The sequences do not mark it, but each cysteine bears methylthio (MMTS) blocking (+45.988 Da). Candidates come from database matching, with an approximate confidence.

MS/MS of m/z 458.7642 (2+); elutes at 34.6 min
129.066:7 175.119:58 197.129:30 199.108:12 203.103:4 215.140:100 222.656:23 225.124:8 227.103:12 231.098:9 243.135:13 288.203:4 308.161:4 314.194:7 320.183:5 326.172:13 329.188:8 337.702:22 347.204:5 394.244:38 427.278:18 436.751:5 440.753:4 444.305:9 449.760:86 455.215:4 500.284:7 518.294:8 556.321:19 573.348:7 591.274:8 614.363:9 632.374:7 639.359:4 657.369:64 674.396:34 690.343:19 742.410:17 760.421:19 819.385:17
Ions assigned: y1 +R (175.119); y2 +L (288.203); y3 +R (444.305); y4 +E (573.348); y5 +T (674.396); y5^2 (337.702); y6^2 +I (394.244); b2 +EI (243.135); b6 (742.410); y3-NH3 (427.278); y4-NH3 (556.321); y5-NH3 (657.369); y5-NH3^2 (329.188); b2-H2O (225.124); b3-H2O (326.172); b4-H2O (455.215); a2 (215.140); p-H2O^2 (449.760); internal TE-CO (203.103); internal TE (231.098); internal ITER (500.284)
Proposed sequence: EITERLR
Confidence in the match: 0.50
Alternatives: EITERIR (prob. 0.50)

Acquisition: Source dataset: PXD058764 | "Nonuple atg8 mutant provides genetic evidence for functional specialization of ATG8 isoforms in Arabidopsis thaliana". This sample is of Arabidopsis thaliana origin. Conditions of this sample: strain: Col-0; material: seedlings, 7-day-old; extract: streptavidin pull-down of biotinylated proteins, on-bead trypsin digest. Digestion protease: trypsin. Spectra from Orbitrap Exploris 480, fragmentation method HCD.